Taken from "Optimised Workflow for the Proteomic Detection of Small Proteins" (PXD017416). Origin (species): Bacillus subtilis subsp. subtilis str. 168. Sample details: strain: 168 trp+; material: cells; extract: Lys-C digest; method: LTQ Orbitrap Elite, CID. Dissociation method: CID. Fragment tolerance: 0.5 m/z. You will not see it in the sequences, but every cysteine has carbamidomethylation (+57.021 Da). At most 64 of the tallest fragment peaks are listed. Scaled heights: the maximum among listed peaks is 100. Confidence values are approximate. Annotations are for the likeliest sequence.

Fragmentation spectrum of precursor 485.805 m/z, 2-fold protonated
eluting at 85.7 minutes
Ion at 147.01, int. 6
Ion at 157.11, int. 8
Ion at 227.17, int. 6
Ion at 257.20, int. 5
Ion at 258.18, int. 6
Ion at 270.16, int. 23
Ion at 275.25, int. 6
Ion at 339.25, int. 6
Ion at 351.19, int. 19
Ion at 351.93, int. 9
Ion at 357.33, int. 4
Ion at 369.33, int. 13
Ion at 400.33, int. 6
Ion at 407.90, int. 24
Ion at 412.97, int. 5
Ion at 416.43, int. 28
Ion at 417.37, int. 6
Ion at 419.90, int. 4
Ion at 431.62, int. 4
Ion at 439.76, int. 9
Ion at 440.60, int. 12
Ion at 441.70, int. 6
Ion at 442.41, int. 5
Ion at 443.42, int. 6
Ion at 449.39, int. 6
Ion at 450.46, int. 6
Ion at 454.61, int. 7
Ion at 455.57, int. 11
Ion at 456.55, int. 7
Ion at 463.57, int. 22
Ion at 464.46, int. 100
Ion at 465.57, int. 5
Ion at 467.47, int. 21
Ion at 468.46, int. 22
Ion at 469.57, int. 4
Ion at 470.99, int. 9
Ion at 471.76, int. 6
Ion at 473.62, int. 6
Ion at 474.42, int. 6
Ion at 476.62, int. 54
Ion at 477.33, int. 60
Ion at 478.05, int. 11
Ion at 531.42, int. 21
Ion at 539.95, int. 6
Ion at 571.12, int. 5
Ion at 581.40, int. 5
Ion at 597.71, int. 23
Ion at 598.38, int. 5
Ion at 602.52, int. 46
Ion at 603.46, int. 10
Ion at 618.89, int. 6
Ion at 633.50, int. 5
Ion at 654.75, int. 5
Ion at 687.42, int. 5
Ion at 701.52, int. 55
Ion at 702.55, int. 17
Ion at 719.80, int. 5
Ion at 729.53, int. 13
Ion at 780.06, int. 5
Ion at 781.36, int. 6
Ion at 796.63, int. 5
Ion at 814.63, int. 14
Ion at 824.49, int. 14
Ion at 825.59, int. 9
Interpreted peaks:
y3 +RIK: 416.43
y4 +D: 531.42
y6 +GI: 701.52
y7 +I: 814.63
y7++: 407.90
b1 +[+43.0058]-I: 157.11
b2 +I: 270.16
b7: 824.49
precursor-H2O++: 476.62
y3 13C: 417.37
y6 13C: 702.55
Potential peptides:
1. [+43.0058]-IIGIDRIK: 65%
2. GVLVELKGR: 5%
3. other: 30%
More than one peptide fits the precursor and some of the fragments.